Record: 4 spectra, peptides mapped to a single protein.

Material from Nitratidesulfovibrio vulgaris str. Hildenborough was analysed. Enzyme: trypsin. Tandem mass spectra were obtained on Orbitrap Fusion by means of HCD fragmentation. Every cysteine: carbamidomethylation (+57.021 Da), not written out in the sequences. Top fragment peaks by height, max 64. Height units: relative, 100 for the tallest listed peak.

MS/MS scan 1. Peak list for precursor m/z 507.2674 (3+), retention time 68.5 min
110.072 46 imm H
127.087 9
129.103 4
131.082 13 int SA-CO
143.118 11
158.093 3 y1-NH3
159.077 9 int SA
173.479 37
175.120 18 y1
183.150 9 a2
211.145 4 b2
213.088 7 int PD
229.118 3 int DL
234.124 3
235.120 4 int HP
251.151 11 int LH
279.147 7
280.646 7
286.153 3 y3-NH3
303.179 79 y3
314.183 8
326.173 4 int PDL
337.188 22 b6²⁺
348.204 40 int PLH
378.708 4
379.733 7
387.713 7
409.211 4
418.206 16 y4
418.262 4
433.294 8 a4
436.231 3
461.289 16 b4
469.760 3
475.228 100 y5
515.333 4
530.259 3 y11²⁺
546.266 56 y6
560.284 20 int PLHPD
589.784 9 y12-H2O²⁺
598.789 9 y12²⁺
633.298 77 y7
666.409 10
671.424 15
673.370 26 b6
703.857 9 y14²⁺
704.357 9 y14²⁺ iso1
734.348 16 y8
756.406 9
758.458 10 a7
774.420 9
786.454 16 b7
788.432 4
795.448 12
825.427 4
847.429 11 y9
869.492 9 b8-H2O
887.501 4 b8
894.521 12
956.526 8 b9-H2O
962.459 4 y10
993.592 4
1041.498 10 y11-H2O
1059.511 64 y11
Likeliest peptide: IPLHPDLTSAGDAGR
Match probability: 99%

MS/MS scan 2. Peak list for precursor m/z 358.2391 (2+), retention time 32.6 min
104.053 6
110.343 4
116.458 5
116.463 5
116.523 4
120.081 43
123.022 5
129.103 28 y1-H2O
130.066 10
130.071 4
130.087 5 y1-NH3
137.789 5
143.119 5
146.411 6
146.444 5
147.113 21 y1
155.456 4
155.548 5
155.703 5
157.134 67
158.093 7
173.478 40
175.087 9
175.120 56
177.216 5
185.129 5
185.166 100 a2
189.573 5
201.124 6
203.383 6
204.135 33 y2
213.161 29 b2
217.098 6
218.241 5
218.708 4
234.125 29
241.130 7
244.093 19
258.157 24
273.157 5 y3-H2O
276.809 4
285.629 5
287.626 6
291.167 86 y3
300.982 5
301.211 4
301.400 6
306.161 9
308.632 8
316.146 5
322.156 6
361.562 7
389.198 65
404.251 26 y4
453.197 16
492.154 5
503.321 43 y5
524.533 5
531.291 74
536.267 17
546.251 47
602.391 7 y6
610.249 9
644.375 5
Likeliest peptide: LVVLSGK
Match probability: 99%

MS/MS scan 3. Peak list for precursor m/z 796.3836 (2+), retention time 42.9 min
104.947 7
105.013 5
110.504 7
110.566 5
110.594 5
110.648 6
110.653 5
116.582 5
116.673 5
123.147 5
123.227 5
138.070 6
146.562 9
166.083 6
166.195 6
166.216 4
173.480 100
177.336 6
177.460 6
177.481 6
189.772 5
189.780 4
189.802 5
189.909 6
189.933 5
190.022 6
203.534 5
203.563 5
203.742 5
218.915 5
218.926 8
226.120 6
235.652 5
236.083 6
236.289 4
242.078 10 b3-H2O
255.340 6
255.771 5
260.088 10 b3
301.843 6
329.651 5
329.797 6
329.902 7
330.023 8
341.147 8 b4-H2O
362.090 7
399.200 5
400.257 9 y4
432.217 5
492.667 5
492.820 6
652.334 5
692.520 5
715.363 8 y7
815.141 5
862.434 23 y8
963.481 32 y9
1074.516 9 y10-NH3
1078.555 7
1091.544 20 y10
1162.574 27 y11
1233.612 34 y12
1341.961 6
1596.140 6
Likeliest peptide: DGSVAAQTFGEEGPVK
Match probability: 99%

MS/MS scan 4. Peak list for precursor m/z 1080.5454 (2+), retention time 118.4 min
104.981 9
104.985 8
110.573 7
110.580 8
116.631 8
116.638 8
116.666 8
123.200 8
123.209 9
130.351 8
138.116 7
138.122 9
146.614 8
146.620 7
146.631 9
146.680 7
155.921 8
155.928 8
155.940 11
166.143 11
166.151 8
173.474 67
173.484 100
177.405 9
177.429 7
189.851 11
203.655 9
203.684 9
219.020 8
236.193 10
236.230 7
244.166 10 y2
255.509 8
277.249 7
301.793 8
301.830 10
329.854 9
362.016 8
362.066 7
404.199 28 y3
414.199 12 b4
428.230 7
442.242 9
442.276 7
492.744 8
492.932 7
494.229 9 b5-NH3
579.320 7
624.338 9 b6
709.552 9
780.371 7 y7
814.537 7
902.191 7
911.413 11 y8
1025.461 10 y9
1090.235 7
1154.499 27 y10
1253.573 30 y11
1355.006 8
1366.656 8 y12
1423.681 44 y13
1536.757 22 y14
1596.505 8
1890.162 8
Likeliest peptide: ELGNPILGIVENMGGYVCPK
Match probability: 99%

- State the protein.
  Iron-sulfur cluster carrier protein (DVU_2109, Q72A88).

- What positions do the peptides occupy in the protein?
  DGSVAAQTFGEEGPVK (54-69), LVVLSGK (78-84), ELGNPILGIVENMGGYVCPK (236-255), IPLHPDLTSAGDAGR (283-297).

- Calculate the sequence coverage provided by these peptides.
  12% coverage, from 58 of 487 residues.